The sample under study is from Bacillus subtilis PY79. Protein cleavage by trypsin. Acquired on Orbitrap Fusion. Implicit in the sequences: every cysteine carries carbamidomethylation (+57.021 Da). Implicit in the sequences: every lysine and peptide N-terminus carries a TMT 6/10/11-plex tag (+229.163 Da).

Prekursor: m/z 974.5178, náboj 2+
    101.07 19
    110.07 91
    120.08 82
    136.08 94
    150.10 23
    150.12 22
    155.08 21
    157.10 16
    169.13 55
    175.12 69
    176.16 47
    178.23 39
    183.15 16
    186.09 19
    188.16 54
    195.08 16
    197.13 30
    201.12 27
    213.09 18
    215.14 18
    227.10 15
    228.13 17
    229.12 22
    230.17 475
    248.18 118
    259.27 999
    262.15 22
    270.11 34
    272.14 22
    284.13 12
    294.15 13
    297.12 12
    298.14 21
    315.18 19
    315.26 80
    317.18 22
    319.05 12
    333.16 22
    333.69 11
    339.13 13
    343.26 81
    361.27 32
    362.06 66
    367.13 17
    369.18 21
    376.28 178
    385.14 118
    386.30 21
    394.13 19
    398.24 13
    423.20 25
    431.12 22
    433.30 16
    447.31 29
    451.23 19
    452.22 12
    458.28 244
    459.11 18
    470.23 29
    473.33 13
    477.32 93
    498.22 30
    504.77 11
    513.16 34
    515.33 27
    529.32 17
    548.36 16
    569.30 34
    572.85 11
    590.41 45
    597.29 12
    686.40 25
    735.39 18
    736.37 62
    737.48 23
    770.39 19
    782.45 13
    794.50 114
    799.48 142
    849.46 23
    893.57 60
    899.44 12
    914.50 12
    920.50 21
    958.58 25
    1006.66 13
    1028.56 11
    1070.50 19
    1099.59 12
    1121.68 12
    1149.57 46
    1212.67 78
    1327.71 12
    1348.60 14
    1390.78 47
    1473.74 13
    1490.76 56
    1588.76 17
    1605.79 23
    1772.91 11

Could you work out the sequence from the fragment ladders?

From precursor m/z 974.5178 and charge 2+, the neutral mass comes to 1947.021 Da.

y fragments, read from the C-terminus, starting with one water and one proton (19.018):
y1 175.12: +156.10 = R
y? 515.33: +340.21 = a stretch of undetermined residues
y? 686.40: +171.07 = a gap (could be G + N, in either order)
y? 799.48: +113.08 = L/I
y? 914.50: +115.02 = D
y? 1028.56: +114.06 = N
y? 1099.59: +71.03 = A
y? 1212.67: +113.08 = L/I
y? 1327.71: +115.04 = D
y? 1490.76: +163.05 = Y
y? 1605.79: +115.03 = maybe D
From the last y ion to the intact peptide (MH+): 342.24 = L/I with the terminal +229.16

In the b series, reading runs from the N-terminus and begins at a proton (1.007):
b1 343.26: +342.25 = L/I with the terminal +229.16
b2 458.28: +115.02 = maybe D
b4 736.37: +278.09 = a gap (could be D + Y, or F + M, or M + M(+15.99), in either order)
b5 849.46: +113.09 = L/I
b6 920.50: +71.04 = A
b8 1149.57: +229.07 = a gap (could be D + N, in either order)

Sequence with mass gaps: L[115.02]YDLANDL[171.07][340.21]R. L stands for leucine or isoleucine, which have the same mass.

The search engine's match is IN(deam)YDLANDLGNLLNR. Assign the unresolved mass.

115.02 Da is N(deam), whose residues add up to 115.027.
171.07 Da is GN, whose residues add up to 171.064.
340.21 Da is LLN, whose residues add up to 340.211.
Its calculated mass is 1947.026 Da, and the precursor gives 1947.021.

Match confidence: 99%
Fragment assignments:
230.17,tag ion
458.28,b2
799.48,y7
136.08,Y immonium
343.26,b1
315.26,a1
1212.67,y11
175.12,y1
736.37,b4
1490.76,y13
1149.57,b8
515.33,y4
686.40,y6
849.46,b5
1605.79,y14
272.14,y2-NH3
920.50,b6
394.13,N(deam)YD internal
1588.76,y14-NH3
398.24,LGNL internal
782.45,y7-NH3
1473.74,y13-NH3
1099.59,y10
914.50,y8
1327.71,y12
1028.56,y9